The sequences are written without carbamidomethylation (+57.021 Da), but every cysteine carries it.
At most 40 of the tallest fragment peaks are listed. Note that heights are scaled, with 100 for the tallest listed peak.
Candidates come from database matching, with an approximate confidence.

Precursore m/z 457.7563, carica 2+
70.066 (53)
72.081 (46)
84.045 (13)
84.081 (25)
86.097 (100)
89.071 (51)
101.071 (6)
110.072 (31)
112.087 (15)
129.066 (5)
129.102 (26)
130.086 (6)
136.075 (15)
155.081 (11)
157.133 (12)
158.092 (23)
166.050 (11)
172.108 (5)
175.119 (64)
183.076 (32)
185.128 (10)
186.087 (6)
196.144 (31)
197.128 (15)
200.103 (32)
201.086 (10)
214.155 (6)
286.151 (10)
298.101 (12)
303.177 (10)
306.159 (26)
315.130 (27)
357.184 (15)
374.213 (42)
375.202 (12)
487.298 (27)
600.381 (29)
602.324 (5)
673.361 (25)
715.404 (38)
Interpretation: QLANLAER, probability 98%
Mods: none; Calculated monoisotopic mass: 913.4981 Da; Precursor error: -0.1 ppm; Matched intensity: 31%; Backbone bonds with an ion: 4 of 7; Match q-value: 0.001
Labelled peaks:
70.066 (53) (?)
72.081 (46) (?)
84.045 (13) (imm(E-H2O))
84.081 (25) (?)
86.097 (100) (imm(L/I))
89.071 (51) (?)
101.071 (6) (a1+)
110.072 (31) (?)
112.087 (15) (imm(R-NH3))
129.066 (5) (?)
129.102 (26) (?)
130.086 (6) (?)
136.075 (15) (?)
155.081 (11) (?)
157.133 (12) (?)
158.092 (23) (y1-NH3+)
166.050 (11) (?)
172.108 (5) (?)
175.119 (64) (y1+)
183.076 (32) (?)
185.128 (10) (?)
186.087 (6) (?)
196.144 (31) (?)
197.128 (15) (?)
200.103 (32) (?)
201.086 (10) (?)
214.155 (6) (a2+)
286.151 (10) (y2-H2O+)
298.101 (12) (?)
303.177 (10) (?)
306.159 (26) (?)
315.130 (27) (?)
357.184 (15) (y3-H2O+)
374.213 (42) (?)
375.202 (12) (y3+)
487.298 (27) (?)
600.381 (29) (?)
602.324 (5) (y5+)
673.361 (25) (y6+)
715.404 (38) (?)

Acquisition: Sample species: Hyphomicrobium sp. MC8b. Sample conditions: strain: MC8b; material: cells; medium: mineral minimal medium; time: exponential phase; genome: PRJEB40967. Protease for the digest: trypsin. Acquisition instrument: Q Exactive HF.